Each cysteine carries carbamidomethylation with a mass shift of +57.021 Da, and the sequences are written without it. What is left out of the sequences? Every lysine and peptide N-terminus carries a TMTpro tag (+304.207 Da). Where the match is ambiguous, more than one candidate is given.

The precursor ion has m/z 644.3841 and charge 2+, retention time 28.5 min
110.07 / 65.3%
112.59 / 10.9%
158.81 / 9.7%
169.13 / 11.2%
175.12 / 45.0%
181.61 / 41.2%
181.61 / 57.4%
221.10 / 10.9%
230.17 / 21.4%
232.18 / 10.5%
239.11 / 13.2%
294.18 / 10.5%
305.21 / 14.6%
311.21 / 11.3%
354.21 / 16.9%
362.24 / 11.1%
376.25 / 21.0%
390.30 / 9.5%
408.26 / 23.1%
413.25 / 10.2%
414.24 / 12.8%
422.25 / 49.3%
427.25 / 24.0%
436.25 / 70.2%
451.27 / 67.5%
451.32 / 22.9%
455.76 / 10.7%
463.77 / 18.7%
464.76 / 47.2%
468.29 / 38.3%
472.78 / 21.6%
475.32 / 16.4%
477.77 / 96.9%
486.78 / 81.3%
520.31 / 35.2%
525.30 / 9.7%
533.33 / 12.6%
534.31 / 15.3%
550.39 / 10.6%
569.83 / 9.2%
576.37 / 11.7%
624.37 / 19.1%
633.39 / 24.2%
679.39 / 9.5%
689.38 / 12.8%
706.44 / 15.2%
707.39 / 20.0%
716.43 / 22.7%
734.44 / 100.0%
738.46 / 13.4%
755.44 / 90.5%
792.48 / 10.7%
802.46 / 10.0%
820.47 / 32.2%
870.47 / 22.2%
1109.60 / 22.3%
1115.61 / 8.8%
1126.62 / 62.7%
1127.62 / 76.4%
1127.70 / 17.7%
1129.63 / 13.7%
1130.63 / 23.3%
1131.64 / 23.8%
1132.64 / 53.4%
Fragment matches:
- y(1) +R, 175.12
- y(4) +PPV, 468.29
- y(7) +SSL, 755.44
- y(8) +D, 870.47
- b(2) +LD, 533.33
- b(4) +SS, 707.39
- b(5) +L, 820.47
- y(3)-NH3, 354.21
- y(4)-NH3, 451.27
- b(4)-H2O, 689.38
- b(5)-H2O, 802.46
- a(1), 390.30
- a(4), 679.39
- a(5), 792.48
- internal PPV, 294.18
- cleaved tag, 305.21
Proposed peptides:
1. LDSSLPPVR | firm, 99%
Modifications: only the fixed ones
Molecular formula: C51[13C]7H99N13[15N]2O17
Matched intensity: 23%
Backbone bonds with an ion: 5 of 8
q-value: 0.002
Protein match: Telomere length regulation protein TEL2 homolog (TELO2, Q9Y4R8)
Neutral mass: 1286.754 Da
Residues whose order the peaks leave open: P6-V8

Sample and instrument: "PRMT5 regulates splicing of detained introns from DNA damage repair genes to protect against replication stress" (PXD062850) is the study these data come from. The sample derives from Homo sapiens. Peptides were generated by digestion with trypsin. Data were collected with HCD fragmentation on Orbitrap Eclipse.